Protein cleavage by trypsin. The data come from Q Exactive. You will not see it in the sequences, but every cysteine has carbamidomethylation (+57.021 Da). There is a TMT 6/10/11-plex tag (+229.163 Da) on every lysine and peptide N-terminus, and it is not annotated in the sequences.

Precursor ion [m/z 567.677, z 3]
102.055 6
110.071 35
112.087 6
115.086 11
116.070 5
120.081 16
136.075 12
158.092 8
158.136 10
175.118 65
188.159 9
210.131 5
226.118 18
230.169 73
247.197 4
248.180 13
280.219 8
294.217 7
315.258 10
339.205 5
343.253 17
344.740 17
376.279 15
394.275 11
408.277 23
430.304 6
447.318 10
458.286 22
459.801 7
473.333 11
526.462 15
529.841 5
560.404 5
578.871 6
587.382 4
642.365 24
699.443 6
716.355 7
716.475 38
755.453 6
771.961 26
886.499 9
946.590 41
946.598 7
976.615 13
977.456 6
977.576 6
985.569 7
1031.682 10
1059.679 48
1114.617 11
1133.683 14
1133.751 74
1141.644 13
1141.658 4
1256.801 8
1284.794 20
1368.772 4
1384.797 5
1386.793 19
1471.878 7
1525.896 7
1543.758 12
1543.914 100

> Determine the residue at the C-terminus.
Arginine (R)

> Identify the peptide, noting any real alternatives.
1. KEVMLPQIER	99%

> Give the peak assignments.
y1-17 = 158.092 | y1 = 175.118 | b1^2+ = 294.217 | int. LPQ = 339.205 | b3^2+ = 408.277 | b6^2+ = 578.871 | y5 = 642.365 | b8^2+ = 699.443 | b2 = 716.475 | y6 = 755.453 | y7 = 886.499 | b4 = 946.590 | y8 = 985.569 | a5 = 1031.682 | b5 = 1059.679 | y9 = 1114.617 | a7 = 1256.801 | b7 = 1284.794

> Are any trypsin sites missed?
No cut occurred after K1, so the count is 1.